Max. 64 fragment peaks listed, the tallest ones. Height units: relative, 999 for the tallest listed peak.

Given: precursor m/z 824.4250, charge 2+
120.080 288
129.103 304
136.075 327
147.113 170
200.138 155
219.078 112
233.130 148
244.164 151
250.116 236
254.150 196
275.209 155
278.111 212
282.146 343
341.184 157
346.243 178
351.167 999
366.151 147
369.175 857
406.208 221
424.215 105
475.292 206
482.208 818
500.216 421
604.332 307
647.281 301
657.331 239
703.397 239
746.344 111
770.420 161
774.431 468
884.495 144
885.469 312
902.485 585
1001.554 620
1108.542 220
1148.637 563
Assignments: y(1) +K at 147.113; y(2) +K at 275.209; y(3) +A at 346.243; y(4) +E at 475.292; y(5) +E at 604.332; y(6) +V at 703.397; y(7) +A at 774.431; y(8) +Q at 902.485; y(9) +V at 1001.554; y(10) +F at 1148.637; b(3) +[Gln->pyro-Glu]-QAV at 282.146; b(4) +S at 369.175; b(5) +M at 500.216; b(6) +F at 647.281; b(7) +V at 746.344; y(1)-H2O at 129.103; y(8)-H2O at 884.495; y(8)-NH3 at 885.469; b(4)-H2O at 351.167; b(5)-H2O at 482.208; a(3) at 254.150; AK internal at 200.138; SM internal at 219.078; immonium F at 120.080
Proposed peptide: [Gln->pyro-Glu]-QAVSMFVQAVEEAKK 0.99
Modifications: cyclisation to pyroglutamate on the N-terminus | Precursor mass error: +1.0 ppm | Intensity explained: 79% | Cleavages seen: 12 of 14 | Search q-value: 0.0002 | Protein match: Alpha-aminoadipic semialdehyde dehydrogenase (Aldh7a1, Q64057) | Position in protein: 376-390 | Protein's organism: Rattus norvegicus | Neutral mass: 1646.835 Da

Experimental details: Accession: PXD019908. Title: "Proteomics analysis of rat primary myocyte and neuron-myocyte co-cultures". Derived from Rattus norvegicus. Conditions of this sample: material: neonatal cardiomyocyte and sympathetic neuron co-culture cells; treatment: co-culture with sympathetic stellate neurons. The peptides come from proteins digested with trypsin. The peptides were measured on Q Exactive.